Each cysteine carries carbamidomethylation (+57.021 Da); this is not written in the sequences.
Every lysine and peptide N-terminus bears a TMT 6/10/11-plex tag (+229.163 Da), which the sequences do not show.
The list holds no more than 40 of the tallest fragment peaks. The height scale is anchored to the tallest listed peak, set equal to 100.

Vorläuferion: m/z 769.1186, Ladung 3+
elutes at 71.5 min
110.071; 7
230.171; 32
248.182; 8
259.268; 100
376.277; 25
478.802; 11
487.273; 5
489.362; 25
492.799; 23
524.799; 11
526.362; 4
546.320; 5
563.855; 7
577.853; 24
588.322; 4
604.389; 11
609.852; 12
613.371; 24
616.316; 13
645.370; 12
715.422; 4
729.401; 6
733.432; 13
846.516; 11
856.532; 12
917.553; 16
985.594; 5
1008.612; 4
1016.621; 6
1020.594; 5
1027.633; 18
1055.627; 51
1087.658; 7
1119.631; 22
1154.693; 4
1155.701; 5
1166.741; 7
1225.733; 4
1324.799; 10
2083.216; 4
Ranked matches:
1) KGM[+15.9949]EQAVAVAIEN[+0.9840]LK - almost certain
Precursor mass error: +0.4 ppm | Cleavages seen: 10 of 14 | Precursor neutral mass: 2304.334 Da | Stretches of unproven order: K1-Q5
Assigned peaks:
* 230.171 = tag ion
* 376.277 = y1
* 489.362 = y2
* 524.799 = b5 2+
* 604.389 = y3
* 609.852 = b7 2+
* 645.370 = b8 2+
* 715.422 = y4-H2O
* 733.432 = y4
* 846.516 = y5
* 856.532 = b4-CH4SO
* 917.553 = y6
* 1016.621 = y7
* 1055.627 = b6-CH4SO
* 1087.658 = y8
* 1119.631 = b6
* 1154.693 = b7-CH4SO
* 1155.701 = b7-CH4SO M+1
* 1225.733 = b8-CH4SO
* 1324.799 = b9-CH4SO

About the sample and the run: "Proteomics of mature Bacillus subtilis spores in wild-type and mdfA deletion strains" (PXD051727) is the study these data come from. This sample is of Bacillus subtilis PY79 origin. Sample details: strain: PY79; material: mature spores; extract: high pH reversed-phase peptide fraction; fraction: 4. The protein sample was treated with trypsin for digestion. MS used: Orbitrap Fusion.